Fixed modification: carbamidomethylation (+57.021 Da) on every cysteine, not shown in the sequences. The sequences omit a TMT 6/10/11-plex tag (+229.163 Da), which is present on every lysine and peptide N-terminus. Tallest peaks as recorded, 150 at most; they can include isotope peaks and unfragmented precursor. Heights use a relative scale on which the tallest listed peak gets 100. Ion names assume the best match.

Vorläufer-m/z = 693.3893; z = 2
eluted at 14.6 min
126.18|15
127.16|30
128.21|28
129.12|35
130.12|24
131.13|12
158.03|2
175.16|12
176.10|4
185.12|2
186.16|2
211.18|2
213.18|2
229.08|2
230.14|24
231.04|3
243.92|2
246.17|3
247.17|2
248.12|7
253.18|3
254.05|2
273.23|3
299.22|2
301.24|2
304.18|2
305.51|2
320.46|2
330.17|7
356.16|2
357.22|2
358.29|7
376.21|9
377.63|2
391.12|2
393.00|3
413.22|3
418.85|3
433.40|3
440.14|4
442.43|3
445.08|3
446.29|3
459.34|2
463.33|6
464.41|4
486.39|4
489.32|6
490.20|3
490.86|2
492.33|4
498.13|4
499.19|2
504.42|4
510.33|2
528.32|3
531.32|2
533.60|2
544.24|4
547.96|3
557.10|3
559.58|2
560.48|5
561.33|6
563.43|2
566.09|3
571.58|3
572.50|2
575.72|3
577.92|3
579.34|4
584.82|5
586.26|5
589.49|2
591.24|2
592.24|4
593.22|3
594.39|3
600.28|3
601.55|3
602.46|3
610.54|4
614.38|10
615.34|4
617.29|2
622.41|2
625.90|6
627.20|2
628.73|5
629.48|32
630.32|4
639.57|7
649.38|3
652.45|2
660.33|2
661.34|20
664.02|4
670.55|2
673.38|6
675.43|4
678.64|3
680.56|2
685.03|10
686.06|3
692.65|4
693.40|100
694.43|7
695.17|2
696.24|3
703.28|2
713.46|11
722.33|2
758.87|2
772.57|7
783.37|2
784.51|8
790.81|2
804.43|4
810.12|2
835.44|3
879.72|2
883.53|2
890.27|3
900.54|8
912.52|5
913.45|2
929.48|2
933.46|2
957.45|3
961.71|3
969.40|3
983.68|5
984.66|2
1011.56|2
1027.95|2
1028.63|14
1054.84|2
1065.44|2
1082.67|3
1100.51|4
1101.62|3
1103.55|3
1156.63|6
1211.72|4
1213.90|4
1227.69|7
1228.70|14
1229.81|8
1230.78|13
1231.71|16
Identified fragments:
y(1) 175.16
y(2) 304.18
b(1) 358.29
b(2) 486.39
b(3) 614.38
b(3) isotope 615.34
y(6) 673.38
b(4) 713.46
y(7) 772.57
b(5) 784.51
y(8)-NH3 883.53
y(8) 900.54
b(6) 912.52
b(6) isotope 913.45
b(7) 983.68
b(7) isotope 984.66
y(9)-NH3 1011.56
y(9) 1028.63
b(8) 1082.67
b(9) 1211.72
Assignment: QQQVAQAVER, 99%
Formula: C55[13C]4H101N18[15N]O19 | Calculated mass: 1384.7626 Da | Error: +1.1 ppm | Observed mass: 1384.764 Da

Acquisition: The analysed material came from Homo sapiens. Proteins were subjected to digestion with trypsin. The instrument was Orbitrap Fusion, and the fragmentation method was HCD. Fragment tolerance: 0.5 m/z.